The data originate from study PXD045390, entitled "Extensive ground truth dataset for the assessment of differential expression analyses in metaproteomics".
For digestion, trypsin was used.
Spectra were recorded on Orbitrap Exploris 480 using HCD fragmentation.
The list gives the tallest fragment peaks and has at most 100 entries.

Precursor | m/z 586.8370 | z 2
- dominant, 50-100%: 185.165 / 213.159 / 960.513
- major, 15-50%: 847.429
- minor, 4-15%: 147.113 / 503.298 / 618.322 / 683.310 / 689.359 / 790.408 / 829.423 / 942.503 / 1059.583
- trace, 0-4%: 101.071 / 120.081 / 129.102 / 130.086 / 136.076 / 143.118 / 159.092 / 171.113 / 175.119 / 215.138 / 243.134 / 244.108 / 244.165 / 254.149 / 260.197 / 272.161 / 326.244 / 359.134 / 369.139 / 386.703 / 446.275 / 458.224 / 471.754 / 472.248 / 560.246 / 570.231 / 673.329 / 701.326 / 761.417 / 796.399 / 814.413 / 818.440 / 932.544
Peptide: LVLGTADGWLK
Match confidence: 99%
Modifications: none; Chemical formula: C55H89N13O15; Mass error: -0.6 ppm; Share of listed intensity explained: 92%; Bonds covered: 10 of 10
Peak identities: y1 147.113; y2 260.197; y3 446.275; y4 503.298; y5 618.322; y6 689.359; y7 790.408; y8 847.429; y9 960.513; y10 1059.583; b2 213.159; b3 326.244; y1-H2O 129.102; y1-NH3 130.086; y7-H2O^2 386.703; y8-H2O 829.423; y9-H2O 942.503; y9-H2O^2 471.754; y9-NH3^2 472.248; a2 185.165; int(LG-CO) 143.118; int(LG) 171.113; int(GW) 244.108; int(LGT-H2O) 254.149; int(LGT) 272.161; int(DGW) 359.134; Imm-W 159.092